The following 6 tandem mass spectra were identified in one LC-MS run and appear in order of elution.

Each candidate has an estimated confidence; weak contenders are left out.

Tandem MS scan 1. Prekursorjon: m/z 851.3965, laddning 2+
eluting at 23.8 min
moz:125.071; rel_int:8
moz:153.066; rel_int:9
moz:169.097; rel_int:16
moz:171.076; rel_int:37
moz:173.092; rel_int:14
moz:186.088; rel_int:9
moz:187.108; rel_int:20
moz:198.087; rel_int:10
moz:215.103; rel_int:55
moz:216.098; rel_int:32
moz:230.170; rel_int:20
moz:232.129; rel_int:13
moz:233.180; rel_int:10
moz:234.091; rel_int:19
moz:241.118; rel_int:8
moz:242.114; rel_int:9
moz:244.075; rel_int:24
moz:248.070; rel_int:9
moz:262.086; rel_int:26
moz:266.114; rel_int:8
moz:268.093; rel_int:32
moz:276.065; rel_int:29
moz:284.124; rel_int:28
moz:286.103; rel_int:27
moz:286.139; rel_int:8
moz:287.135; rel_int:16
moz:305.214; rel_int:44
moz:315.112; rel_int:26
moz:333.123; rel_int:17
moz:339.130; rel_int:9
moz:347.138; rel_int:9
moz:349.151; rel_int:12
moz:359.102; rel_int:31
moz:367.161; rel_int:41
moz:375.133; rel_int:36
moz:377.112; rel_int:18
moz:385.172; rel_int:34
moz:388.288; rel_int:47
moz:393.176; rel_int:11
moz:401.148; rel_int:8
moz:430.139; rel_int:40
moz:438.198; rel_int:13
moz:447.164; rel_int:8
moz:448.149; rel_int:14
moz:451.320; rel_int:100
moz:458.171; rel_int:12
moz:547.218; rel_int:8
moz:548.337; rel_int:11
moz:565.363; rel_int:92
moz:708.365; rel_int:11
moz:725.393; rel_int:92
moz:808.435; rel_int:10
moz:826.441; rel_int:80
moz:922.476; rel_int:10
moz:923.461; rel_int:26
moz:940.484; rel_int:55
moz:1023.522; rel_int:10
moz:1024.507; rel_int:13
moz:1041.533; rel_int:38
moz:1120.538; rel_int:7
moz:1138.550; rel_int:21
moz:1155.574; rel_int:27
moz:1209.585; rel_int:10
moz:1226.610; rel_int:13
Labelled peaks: y1 +K[+304.2071] 451.320; y2 +N 565.363; y3 +C[+57.0215] 725.393; y4 +T 826.441; y5 +N 940.484; y6 +T 1041.533; y7 +N 1155.574; y8 +A 1226.610; b2 +VD 215.103; b3 +C[+57.0215] 375.133; b5 +TA 547.218; y2-NH3 548.337; y3-NH3 708.365; y4-H2O 808.435; y5-H2O 922.476; y5-NH3 923.461; y6-H2O 1023.522; y6-NH3 1024.507; y7-NH3 1138.550; y8-NH3 1209.585; b4-H2O 458.171; a2 187.108; a3 347.138; internal TA 173.092; internal AN 186.088; internal NT-H2O 198.087; internal NT 216.098; internal C[+57.0215]T-CO 234.091; internal C[+57.0215]T-H2O 244.075; internal DC[+57.0215]-CO 248.070; internal C[+57.0215]T 262.086; internal DC[+57.0215] 276.065; internal TAN 287.135; internal C[+57.0215]TA-H2O 315.112; internal C[+57.0215]TA 333.123; internal DC[+57.0215]T-H2O 359.102; internal DC[+57.0215]T 377.112; internal C[+57.0215]TAN 447.164; internal DC[+57.0215]TA 448.149; whole tag 305.214
Assignment: VDC[+57.0215]TANTNTC[+57.0215]NK[+304.2071]
Certainty: very high, 99%
Other contenders: nothing close

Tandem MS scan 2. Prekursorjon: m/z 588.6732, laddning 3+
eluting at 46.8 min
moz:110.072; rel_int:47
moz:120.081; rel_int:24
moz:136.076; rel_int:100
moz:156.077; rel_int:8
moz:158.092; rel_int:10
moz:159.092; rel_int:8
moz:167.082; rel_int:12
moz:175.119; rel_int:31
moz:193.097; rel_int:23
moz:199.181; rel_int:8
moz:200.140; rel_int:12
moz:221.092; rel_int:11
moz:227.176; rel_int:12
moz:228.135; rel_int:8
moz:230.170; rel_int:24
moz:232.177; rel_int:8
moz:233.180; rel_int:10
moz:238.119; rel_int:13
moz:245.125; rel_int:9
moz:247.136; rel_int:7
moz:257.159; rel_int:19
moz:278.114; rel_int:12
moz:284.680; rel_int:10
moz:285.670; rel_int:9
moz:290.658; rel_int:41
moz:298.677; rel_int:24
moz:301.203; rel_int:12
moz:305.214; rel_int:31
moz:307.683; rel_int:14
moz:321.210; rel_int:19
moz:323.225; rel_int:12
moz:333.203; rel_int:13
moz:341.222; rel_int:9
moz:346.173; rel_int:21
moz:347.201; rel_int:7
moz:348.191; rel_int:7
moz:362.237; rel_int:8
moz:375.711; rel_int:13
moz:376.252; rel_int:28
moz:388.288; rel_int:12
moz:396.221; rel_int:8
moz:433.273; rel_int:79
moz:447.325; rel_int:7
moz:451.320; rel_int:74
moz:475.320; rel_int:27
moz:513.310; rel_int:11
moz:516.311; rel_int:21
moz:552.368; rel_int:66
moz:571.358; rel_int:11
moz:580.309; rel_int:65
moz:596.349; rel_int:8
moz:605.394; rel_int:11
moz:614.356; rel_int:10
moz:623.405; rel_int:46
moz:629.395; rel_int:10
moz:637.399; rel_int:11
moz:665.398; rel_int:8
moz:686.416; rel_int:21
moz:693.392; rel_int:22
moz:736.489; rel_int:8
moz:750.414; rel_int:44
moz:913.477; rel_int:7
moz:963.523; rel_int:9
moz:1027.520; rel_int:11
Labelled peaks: y1 +K[+304.2071] 451.320; y2 +T 552.368; y3 +A 623.405; y4 +L 736.489; b1 +[+304.2071]-Q 433.273; b2 +M[+15.9949] 580.309; b3 +I 693.392; b4 +G 750.414; b5 +Y 913.477; b6 +N 1027.520; y3-H2O 605.394; b2-CH4SO 516.311; b3-CH4SO 629.395; b4-CH4SO 686.416; b6-CH4SO 963.523; a3 665.398; internal GY-CO 193.097; internal NL-CO 200.140; internal GY 221.092; internal NL 228.135; internal YN 278.114; immonium Y 136.076; whole tag 305.214
Assignment: [+304.2071]-QM[+15.9949]IGYNLATK[+304.2071] selected as M+1
Certainty: very high, 99%
Other contenders: nothing close

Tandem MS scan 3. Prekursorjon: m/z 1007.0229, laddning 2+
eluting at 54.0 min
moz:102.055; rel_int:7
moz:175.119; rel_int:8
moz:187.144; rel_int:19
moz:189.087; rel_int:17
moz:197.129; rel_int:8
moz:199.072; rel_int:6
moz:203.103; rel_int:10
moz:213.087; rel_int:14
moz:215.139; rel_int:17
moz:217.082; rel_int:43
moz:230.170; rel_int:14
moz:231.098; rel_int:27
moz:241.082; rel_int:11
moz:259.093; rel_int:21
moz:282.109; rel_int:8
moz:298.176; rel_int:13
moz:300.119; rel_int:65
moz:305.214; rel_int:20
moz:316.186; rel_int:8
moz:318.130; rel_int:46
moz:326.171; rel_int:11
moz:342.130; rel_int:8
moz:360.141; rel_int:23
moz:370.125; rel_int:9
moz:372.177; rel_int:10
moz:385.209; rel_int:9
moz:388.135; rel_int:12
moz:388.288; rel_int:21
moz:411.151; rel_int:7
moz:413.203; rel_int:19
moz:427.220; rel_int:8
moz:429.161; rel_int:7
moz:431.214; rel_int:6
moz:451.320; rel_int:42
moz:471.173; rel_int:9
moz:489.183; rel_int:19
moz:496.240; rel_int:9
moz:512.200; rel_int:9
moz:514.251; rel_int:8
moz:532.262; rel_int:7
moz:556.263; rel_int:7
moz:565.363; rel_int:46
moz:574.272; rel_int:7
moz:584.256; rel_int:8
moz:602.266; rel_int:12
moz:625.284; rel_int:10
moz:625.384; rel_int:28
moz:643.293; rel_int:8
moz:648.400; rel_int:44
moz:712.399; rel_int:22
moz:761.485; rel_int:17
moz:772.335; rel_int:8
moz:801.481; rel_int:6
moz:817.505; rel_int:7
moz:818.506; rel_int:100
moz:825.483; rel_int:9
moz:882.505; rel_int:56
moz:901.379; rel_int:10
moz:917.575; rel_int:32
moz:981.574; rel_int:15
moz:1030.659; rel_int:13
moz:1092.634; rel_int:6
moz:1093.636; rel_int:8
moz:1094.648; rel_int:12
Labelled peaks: y1 +K[+304.2071] 451.320; y2 +N 565.363; y3 +M[+15.9949] 712.399; y4 +L 825.483; y5 +G 882.505; y6 +V 981.574; y7 +L 1094.648; b2 +SE 217.082; b3 +T 318.130; b4 +I 431.214; b5 +T 532.262; y3-CH4SO 648.400; y4-CH4SO 761.485; y5-CH4SO 818.506; y6-CH4SO 917.575; y7-CH4SO 1030.659; b2-H2O 199.072; b3-H2O 300.119; b4-H2O 413.203; b5-H2O 514.251; b6-H2O 643.293; b7-H2O 772.335; b8-H2O 901.379; a2 189.087; internal TIT-H2O 298.176; internal TIT 316.186; internal TEE-H2O 342.130; internal TEE 360.141; internal EEE-H2O 370.125; internal EEL 372.177; internal EEE 388.135; internal TEEE 489.183; immonium E 102.055; whole tag 305.214
Assignment: SETITEEELVGLM[+15.9949]NK[+304.2071]
Certainty: very high, 99%
Other contenders: nothing close

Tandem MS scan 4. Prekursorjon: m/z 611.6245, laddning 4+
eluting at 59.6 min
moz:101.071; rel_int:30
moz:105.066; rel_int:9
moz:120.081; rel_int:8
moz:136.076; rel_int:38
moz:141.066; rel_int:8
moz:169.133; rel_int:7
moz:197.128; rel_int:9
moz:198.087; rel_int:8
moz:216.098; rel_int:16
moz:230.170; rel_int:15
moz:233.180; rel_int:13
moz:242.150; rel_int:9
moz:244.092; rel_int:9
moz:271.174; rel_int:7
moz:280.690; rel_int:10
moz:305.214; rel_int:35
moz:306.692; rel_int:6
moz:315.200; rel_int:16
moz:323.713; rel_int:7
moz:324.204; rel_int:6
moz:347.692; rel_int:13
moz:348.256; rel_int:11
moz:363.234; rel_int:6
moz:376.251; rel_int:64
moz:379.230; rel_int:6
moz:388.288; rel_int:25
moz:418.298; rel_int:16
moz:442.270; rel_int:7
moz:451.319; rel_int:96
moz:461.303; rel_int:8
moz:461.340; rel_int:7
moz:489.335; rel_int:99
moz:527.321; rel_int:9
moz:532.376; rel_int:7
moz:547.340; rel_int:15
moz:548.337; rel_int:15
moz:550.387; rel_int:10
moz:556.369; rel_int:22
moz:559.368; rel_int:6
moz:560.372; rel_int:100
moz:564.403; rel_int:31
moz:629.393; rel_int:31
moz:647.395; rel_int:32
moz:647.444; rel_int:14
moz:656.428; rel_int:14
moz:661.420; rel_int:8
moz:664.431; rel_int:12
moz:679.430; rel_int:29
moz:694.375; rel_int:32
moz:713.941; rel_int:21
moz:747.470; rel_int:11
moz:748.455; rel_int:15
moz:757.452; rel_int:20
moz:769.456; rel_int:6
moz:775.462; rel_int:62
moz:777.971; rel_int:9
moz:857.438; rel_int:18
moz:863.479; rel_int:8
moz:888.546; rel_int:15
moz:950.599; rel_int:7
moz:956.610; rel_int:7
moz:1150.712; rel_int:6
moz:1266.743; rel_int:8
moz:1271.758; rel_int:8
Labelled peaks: y1 +K[+304.2071] 451.319; y2 +L 564.403; y3 +D 679.430; y4++ +K[+304.2071] 556.369; y6++ +SL 656.428; y7++ +D 713.941; y8++ +Q 777.971; b1 +[+304.2071]-A 376.251; b2 +L 489.335; b3 +A 560.372; b5 +SQ 775.462; b6 +L 888.546; y3-H2O 661.420; y8-NH3++ 769.456; b4-H2O 629.393; b5-H2O 757.452; a1 348.256; a2 461.340; a3 532.376; a5 747.470; internal SQ-H2O 198.087; internal SQ 216.098; internal QL 242.150; internal QD 244.092; internal K[+304.2071]D 548.337; internal DSLK[+304.2071] 748.455; immonium Q 101.071; whole tag 305.214
Assignment: [+304.2071]-ALASQLQDSLK[+304.2071]DLK[+304.2071] selected as M+1
Certainty: very high, 99%
Other contenders: nothing close

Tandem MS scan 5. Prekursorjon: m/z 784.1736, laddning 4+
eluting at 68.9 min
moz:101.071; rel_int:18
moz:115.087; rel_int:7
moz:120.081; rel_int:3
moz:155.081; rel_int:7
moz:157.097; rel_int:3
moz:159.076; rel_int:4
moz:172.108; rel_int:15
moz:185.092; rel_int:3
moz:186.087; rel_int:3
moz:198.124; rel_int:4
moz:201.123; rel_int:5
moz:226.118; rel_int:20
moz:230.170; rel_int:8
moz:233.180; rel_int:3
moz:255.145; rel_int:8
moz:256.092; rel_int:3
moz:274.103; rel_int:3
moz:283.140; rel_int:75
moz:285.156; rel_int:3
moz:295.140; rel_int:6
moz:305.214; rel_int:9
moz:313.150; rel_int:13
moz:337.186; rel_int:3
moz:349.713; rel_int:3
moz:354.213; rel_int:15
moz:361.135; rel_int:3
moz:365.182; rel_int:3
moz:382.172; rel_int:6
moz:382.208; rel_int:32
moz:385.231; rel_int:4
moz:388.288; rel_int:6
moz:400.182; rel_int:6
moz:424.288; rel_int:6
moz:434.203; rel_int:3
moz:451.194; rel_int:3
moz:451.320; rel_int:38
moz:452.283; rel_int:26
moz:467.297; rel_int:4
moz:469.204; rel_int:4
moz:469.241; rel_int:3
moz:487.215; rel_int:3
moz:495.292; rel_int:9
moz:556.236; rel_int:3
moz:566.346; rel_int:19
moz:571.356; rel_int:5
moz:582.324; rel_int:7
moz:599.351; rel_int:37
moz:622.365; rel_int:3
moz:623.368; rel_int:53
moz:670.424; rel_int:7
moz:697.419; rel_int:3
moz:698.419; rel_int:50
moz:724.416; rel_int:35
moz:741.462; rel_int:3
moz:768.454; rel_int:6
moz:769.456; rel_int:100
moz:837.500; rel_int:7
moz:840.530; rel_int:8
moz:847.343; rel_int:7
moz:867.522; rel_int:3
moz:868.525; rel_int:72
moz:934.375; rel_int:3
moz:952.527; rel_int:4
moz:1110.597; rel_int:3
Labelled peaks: y1 +K[+304.2071] 451.320; y2 +D 566.346; y3 +G 623.368; y4 +T 724.416; y5 +L 837.500; y6 +D 952.527; y8 +GT 1110.597; b1 +[+304.2071]-F 452.283; b2 +F 599.351; b3 +V 698.419; b4 +A 769.456; b5 +V 868.525; a1 424.288; a2 571.356; a3 670.424; a4 741.462; a5 840.530; internal PG 155.081; internal SP-CO 157.097; internal GT 159.076; internal SP 185.092; internal GQ 186.087; internal PQ-CO 198.124; internal IS 201.123; internal PQ 226.118; internal GTD-H2O 256.092; internal GTD 274.103; internal PGQ 283.140; internal GQV 285.156; internal SPQ-H2O 295.140; internal SPQ 313.150; internal SGTD 361.135; internal VPGQ 382.208; internal SPQS 400.182; internal PQSSS 487.215; internal PGQVI 495.292; internal PGQVIS 582.324; immonium Q 101.071; immonium F 120.081; whole tag 305.214
Assignment: [+304.2071]-FFVAVPGQVISPQSSSSGTDLTGDK[+304.2071] selected as M+1
Certainty: very high, 99%
Other contenders: nothing close

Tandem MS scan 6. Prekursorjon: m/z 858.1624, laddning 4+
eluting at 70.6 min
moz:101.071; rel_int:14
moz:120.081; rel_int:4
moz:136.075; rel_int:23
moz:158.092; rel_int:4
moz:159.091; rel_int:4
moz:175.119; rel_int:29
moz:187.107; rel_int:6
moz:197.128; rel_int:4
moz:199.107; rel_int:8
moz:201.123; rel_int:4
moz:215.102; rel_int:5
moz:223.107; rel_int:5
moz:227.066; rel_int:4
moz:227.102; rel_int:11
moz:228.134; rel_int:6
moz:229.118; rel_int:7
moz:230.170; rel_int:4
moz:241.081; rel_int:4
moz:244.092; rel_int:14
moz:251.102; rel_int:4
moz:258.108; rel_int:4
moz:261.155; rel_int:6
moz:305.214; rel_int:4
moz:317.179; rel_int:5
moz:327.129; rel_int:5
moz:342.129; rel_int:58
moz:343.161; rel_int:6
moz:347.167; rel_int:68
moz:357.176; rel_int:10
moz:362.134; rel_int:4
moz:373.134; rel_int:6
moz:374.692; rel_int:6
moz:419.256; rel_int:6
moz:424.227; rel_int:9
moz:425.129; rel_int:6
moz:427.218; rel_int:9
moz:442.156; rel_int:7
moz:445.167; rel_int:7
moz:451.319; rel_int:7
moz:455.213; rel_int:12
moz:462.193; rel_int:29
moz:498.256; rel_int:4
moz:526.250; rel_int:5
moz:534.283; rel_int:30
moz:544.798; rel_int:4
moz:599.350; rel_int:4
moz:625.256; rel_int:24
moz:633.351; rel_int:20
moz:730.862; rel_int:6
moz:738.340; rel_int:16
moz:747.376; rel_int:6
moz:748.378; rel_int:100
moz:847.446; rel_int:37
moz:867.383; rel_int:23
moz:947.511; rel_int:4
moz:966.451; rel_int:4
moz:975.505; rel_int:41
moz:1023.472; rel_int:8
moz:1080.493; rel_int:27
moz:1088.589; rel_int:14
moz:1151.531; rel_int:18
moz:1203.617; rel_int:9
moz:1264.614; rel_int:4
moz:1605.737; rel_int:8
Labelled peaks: y1 +R 175.119; y3 +GD 347.167; y4 +N[+0.9840] 462.193; y5 +Y 625.256; y6 +I 738.340; y7 +E 867.383; y8 +V 966.451; y9 +G 1023.472; y10 +G 1080.493; y11 +A 1151.531; y12 +I 1264.614; y15 +PED 1605.737; b1 +[+304.2071]-N 419.256; b2 +D 534.283; b3 +V 633.351; b4 +D 748.378; b5 +V 847.446; b6 +Q 975.505; b7 +I 1088.589; b8 +D 1203.617; y1-NH3 158.092; y4-NH3 445.167; a6 947.511; internal DV-CO 187.107; internal PE-CO 199.107; internal ID-CO 201.123; internal DV 215.102; internal SY-CO 223.107; internal PE 227.102; internal VQ 228.134; internal ID 229.118; internal DQ 244.092; internal SY 251.102; internal QE 258.108; internal PED 342.129; internal DVQ 343.161; internal QID 357.176; internal DQE 373.134; internal LPED 455.213; internal PEDIA 526.250; immonium Q 101.071; immonium Y 136.075; whole tag 305.214
Assignment: [+304.2071]-NDVDVQIDQESYLPEDIAGGVEIYN[+0.9840]GDR selected as M+1
Certainty: high, 90%
Other contenders: nothing close

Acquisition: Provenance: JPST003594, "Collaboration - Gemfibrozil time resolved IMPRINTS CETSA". Sample species: Homo sapiens. Conditions of this sample: strain: PC3; fraction: 18. Peptides were produced with trypsin as the protease. The mass spectrometer used was Q Exactive, with HCD as the fragmentation method.